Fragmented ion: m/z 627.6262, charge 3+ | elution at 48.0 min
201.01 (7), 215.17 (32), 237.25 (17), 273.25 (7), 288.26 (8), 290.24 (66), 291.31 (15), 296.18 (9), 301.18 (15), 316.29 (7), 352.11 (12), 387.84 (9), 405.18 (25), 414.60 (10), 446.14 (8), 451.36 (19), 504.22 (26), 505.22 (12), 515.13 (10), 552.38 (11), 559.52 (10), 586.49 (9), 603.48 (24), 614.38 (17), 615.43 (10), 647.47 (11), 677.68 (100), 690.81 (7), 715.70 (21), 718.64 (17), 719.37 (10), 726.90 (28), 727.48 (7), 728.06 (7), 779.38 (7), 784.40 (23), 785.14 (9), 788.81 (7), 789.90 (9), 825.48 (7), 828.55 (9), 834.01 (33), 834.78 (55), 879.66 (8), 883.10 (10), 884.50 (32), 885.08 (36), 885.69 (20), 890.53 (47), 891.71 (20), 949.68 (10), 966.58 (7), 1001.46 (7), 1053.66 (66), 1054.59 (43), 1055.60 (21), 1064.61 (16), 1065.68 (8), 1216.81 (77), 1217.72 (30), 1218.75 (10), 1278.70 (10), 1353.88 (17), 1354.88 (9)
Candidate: LTVDVHYYGDDVVDDR [99%]
Formula: C82H121N21O30
Calculated monoisotopic mass: 1879.8588 Da
Explained intensity: 60%
Backbone bonds with an ion: 12 of 15
Observed mass: 1879.857 Da
Cleavage: one end was not made by the enzyme
Stretches of unproven order: G9-D11, D15-R16
Peak assignments: 215.17: b2; 273.25: y2-17; 290.24: y2; 405.18: y3; 504.22: y4; 586.49: y5-17; 603.48: y5; 647.47: b6-18; 677.68: y11(2+); 718.64: y6 or y12-17(2+); 726.90: y12(2+); 784.40: y13(2+); 828.55: b7; 834.01: y14(2+); 884.50: y15(2+); 890.53: y8; 891.71: y8 13C; 1053.66: y9; 1054.59: y9 13C; 1216.81: y10; 1217.72: y10 13C; 1278.70: b11; 1353.88: y11; 1354.88: y11 13C

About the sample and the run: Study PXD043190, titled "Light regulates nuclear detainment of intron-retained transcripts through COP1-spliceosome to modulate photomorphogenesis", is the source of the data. Sample organism: Arabidopsis thaliana. Peptides were produced with trypsin as the protease. The instrument in this experiment was Orbitrap Fusion; ions were fragmented by HCD. Fragment m/z values are accurate only to about 0.5.